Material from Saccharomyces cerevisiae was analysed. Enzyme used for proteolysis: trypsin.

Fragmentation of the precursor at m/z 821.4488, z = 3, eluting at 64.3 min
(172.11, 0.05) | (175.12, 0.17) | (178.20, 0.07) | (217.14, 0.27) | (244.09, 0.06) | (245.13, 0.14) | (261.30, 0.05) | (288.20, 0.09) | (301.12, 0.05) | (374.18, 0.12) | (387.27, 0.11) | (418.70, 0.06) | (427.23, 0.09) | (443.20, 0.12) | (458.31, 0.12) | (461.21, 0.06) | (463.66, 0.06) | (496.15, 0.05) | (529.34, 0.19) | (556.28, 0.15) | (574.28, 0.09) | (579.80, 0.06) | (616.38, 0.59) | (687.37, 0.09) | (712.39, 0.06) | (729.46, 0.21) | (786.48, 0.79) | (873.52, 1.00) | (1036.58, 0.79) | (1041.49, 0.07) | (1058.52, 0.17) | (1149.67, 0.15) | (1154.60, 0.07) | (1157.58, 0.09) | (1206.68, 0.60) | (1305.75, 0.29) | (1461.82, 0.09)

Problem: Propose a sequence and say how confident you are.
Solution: MLESILANEGVVGLYSGLSAAVLR, high

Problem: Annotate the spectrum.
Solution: [(175.12, "y1"), (217.14, "a2"), (244.09, "int. NE"), (245.13, "b2"), (288.20, "y2"), (374.18, "b3"), (387.27, "y3"), (443.20, "b4-H2O"), (458.31, "y4"), (461.21, "b4"), (529.34, "y5"), (556.28, "b5-H2O"), (574.28, "b5"), (616.38, "y6"), (687.37, "b6"), (729.46, "y7"), (786.48, "y8"), (873.52, "y9"), (1036.58, "y10"), (1041.49, "b10-NH3"), (1058.52, "b10"), (1149.67, "y11"), (1157.58, "b11"), (1206.68, "y12"), (1305.75, "y13")]

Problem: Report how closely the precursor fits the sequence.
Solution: The calculated m/z equals 821.4490; accordingly, the error equals -0.2 ppm.

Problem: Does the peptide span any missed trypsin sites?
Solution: None were missed.

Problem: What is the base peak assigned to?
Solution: The ion y9 gives the peak at m/z 873.52; it corresponds to the last 9 residues (SGLSAAVLR), charge 1+.